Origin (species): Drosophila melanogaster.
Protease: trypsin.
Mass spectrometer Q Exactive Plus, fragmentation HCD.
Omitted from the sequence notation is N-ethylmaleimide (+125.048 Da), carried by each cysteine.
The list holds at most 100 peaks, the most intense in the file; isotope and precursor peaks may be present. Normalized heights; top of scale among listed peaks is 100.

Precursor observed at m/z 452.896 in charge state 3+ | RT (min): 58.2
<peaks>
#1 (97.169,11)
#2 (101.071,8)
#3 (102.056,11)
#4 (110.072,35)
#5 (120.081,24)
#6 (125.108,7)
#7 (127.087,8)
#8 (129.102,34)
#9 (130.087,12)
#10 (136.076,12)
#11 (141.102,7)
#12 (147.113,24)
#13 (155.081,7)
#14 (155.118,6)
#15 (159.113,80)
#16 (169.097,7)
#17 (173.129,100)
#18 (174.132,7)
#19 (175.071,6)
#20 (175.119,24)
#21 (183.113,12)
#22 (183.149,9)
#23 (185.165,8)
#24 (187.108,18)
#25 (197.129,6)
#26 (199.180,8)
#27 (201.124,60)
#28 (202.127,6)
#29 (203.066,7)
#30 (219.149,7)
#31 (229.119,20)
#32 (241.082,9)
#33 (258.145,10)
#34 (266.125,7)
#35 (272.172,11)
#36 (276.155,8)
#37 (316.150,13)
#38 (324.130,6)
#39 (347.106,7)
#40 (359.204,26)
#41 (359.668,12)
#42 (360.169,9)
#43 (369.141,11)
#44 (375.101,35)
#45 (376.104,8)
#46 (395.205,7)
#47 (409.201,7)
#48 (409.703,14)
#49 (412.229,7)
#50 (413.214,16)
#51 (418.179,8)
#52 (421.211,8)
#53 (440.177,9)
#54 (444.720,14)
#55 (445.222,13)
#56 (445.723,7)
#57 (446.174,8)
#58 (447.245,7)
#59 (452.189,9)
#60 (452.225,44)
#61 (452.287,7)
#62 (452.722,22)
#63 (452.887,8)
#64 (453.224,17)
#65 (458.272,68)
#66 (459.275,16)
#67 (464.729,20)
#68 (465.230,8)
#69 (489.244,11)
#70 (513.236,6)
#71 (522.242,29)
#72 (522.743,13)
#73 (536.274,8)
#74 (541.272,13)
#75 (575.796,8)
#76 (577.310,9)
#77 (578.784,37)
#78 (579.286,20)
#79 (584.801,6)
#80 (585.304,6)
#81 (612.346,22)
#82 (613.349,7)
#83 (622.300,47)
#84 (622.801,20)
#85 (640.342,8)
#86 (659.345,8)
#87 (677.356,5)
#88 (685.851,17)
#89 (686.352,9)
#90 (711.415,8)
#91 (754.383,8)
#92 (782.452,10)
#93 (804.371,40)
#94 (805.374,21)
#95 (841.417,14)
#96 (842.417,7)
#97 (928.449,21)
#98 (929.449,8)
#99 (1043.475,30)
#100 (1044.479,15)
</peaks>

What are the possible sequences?
LSLDSSNVQHEK
Match probability: 0.99

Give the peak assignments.
173.129  a(2)
201.124  b(2)
622.300  y(11)++
578.784  y(10)++
110.072  imm(H)
129.102  y(1)-H2O
1043.475  y(9)
522.242  y(9)++
147.113  y(1)
928.449  y(8)
622.801  y(11)++ iso1
464.729  y(8)++
579.286  y(10)++ iso1
413.214  y(3)
1044.479  y(9) iso1
841.417  y(7)
522.743  y(9)++ iso1
541.272  y(4)
316.150  int(SLD)
130.087  y(1)-NH3
183.113  b(2)-H2O
102.056  imm(E)
258.145  y(2)-H2O
754.383  y(6)
276.155  y(2)
101.071  imm(Q)
465.230  y(8)++ iso1
640.342  y(5)
421.211  y(7)++
929.449  y(8) iso1
395.205  y(3)-H2O
842.417  y(7) iso1
174.132  a(2) iso1
202.127  b(2) iso1
513.236  y(9)-H2O++